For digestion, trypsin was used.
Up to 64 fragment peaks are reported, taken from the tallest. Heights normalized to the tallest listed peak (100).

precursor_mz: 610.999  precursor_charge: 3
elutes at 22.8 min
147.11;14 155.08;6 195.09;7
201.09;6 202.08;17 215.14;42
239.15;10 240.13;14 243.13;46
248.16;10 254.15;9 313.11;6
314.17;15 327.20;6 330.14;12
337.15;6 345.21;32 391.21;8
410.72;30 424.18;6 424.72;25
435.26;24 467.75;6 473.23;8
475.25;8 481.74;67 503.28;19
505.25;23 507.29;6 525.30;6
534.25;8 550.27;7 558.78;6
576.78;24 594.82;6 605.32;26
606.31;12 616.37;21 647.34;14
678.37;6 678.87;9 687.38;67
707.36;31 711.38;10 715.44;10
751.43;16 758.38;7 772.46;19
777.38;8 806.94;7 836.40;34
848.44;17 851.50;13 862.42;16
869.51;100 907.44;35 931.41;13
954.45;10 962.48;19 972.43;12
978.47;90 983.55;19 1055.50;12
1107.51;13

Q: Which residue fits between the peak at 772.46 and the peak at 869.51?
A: gap=97.05; residue=proline (P); residue mass=97.05

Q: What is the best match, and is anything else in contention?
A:
#1 SNQKPVGHNPGVIGTPTK (99%)

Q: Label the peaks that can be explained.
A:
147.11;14[y1] 155.08;6[PG internal] 195.09;7[GH internal]
201.09;6[unassigned] 202.08;17[b2] 215.14;42[unassigned]
239.15;10[unassigned] 240.13;14[unassigned] 243.13;46[unassigned]
248.16;10[y2] 254.15;9[PVG internal] 313.11;6[b3-NH3]
314.17;15[unassigned] 327.20;6[y3-H2O] 330.14;12[b3]
337.15;6[unassigned] 345.21;32[y3] 391.21;8[PVGH internal]
410.72;30[unassigned] 424.18;6[unassigned] 424.72;25[b8++]
435.26;24[y9++] 467.75;6[unassigned] 473.23;8[b9-NH3++]
475.25;8[unassigned] 481.74;67[b9++] 503.28;19[y5]
505.25;23[PVGHN internal] 507.29;6[unassigned] 525.30;6[PGVIGT internal]
534.25;8[unassigned] 550.27;7[b11-NH3++] 558.78;6[b11++]
576.78;24[unassigned] 594.82;6[unassigned] 605.32;26[precursor-NH3+++]
606.31;12[unassigned] 616.37;21[y6] 647.34;14[unassigned]
678.37;6[y14-H2O++] 678.87;9[y14-NH3++] 687.38;67[y14++]
707.36;31[unassigned] 711.38;10[b7] 715.44;10[y7]
751.43;16[y15++] 758.38;7[unassigned] 772.46;19[y8]
777.38;8[unassigned] 806.94;7[y16-NH3++] 836.40;34[unassigned]
848.44;17[b8] 851.50;13[y9-H2O] 862.42;16[unassigned]
869.51;100[y9] 907.44;35[unassigned] 931.41;13[unassigned]
954.45;10[unassigned] 962.48;19[b9] 972.43;12[unassigned]
978.47;90[unassigned] 983.55;19[y10] 1055.50;12[unassigned]
1107.51;13[unassigned]